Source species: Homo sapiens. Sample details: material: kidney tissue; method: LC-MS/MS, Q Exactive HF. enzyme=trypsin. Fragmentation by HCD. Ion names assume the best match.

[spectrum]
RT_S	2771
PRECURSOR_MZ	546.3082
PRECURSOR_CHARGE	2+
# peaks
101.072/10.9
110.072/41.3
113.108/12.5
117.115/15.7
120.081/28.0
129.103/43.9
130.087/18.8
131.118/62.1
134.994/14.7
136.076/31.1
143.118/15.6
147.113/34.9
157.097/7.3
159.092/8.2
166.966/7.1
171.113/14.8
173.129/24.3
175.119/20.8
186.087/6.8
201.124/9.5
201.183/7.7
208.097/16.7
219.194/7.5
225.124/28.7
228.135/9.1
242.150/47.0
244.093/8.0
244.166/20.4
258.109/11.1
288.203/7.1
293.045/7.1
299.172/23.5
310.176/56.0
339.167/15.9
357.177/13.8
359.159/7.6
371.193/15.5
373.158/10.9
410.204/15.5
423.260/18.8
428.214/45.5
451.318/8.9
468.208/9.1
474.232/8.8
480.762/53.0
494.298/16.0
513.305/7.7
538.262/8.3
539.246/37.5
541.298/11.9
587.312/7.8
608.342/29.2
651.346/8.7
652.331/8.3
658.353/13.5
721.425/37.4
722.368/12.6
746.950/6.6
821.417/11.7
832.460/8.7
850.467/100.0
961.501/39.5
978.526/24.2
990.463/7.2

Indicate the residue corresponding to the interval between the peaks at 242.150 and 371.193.
Subtraction gives 129.043, which matches the residue mass of glutamate (E) (129.043).

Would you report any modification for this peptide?
No, none.

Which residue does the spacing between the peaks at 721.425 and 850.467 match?
Measured gap 129.042 versus residue mass 129.043: a match to glutamate (E).

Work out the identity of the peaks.
ion	m/z
imm. Q	101.072
y1-H2O	129.103
y1-NH3	130.087
imm. Y	136.076
y1	147.113
NA internal	186.087
b2-NH3	225.124
LN internal	228.135
b2	242.150
QE internal	258.109
LNA internal	299.172
y2	310.176
ELN-H2O internal	339.167
ELN internal	357.177
b3	371.193
y3	423.260
ELNA internal	428.214
y8-H2O++	480.762
y4	494.298
y5	608.342
b6-H2O	651.346
b6-NH3	652.331
y6	721.425
y7-H2O	832.460
y7	850.467
y8-NH3	961.501
y8	978.526

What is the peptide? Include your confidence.
IQELNAIYK
Certainty: 0.99
Other possibilities: n/a

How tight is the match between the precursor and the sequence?
A theoretical m/z of 546.3084 puts the error at -0.4 ppm.

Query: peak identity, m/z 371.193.
That's b3 at m/z 371.193, in other words the first 3 residues (IQE), charge 1+.

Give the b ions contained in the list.
b2 and b3.

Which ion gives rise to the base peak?
The ion y7 accounts for m/z 850.467: the last 7 residues (ELNAIYK), charge 1+.